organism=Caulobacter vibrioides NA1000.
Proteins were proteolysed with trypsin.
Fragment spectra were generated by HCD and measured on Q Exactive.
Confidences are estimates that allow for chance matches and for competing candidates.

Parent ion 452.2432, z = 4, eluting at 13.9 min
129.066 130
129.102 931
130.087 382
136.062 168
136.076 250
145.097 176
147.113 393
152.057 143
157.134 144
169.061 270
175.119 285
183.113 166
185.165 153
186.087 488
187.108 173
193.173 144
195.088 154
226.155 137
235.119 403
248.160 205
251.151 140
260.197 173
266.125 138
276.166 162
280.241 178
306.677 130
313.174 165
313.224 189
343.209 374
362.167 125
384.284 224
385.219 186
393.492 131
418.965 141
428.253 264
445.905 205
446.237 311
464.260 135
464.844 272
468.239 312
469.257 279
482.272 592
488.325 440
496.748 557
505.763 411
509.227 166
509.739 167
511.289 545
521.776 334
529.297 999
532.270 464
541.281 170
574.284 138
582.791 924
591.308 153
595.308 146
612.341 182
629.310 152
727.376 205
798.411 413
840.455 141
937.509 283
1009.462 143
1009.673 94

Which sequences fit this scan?
KAIDTITAGHADSHQLK
Confidence: confident

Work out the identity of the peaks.
147.113 is y1 | 260.197 is y2 | 612.341 is y5 | 306.677 is y5^2+ | 727.376 is y6 | 798.411 is y7 | 468.239 is y8^2+ | 496.748 is y9^2+ | 532.270 is y10^2+ | 582.791 is y11^2+ | 313.224 is b3 | 428.253 is b4 | 529.297 is b5 | 129.102 is y1-H2O | 130.087 is y1-NH3 | 574.284 is y11-NH3^2+ | 183.113 is b2-NH3 | 511.289 is b5-H2O | 266.125 is AGH internal

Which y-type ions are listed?
y1, y2, y5, y6, y7, y8, y9, y10 and y11.

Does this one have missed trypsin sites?
1, after K1.